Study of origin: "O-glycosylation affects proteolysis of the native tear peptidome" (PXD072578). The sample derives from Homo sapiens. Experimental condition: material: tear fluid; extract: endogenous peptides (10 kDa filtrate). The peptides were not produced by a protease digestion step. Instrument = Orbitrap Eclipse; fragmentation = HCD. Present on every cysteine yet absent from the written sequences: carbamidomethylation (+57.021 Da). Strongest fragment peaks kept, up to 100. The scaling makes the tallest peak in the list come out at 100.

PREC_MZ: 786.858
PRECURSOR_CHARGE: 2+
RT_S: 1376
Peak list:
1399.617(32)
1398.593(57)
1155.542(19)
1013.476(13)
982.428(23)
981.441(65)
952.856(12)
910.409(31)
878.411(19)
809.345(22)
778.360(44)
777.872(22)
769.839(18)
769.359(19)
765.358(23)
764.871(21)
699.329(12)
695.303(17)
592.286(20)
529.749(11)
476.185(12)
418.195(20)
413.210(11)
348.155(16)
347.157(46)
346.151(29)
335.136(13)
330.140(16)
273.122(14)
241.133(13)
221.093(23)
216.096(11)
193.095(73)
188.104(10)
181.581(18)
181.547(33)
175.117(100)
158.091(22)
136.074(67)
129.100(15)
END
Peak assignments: 175.12 (y1+); 695.30 (y6+); 809.35 (y7+); 910.41 (y8+); 981.44 (y9+); 221.09 (b2+); 335.14 (b3+); 592.29 (b5+); 878.41 (b8+); 1398.59 (b13+); 158.09 (y1-NH3+); 273.12 (y2-NH3+); 330.14 (y3-NH3+); 193.10 (a2+); 778.36 (precursor-NH3++); 188.10 (internal NT-CO); 216.10 (internal NT); 136.07 (Y immonium)
Sequence: GYNTRATNYNAGDR, probability 99%
Monoisotopic mass: 1571.7077 Da
Backbone bonds with an ion: 7 of 13
From protein: Lysozyme C (LYZ, P61626)
Location: 55-68
Measured neutral mass: 1571.701 Da
Residues whose order the peaks leave open: G1-Y2, T4-R5, Y9-D13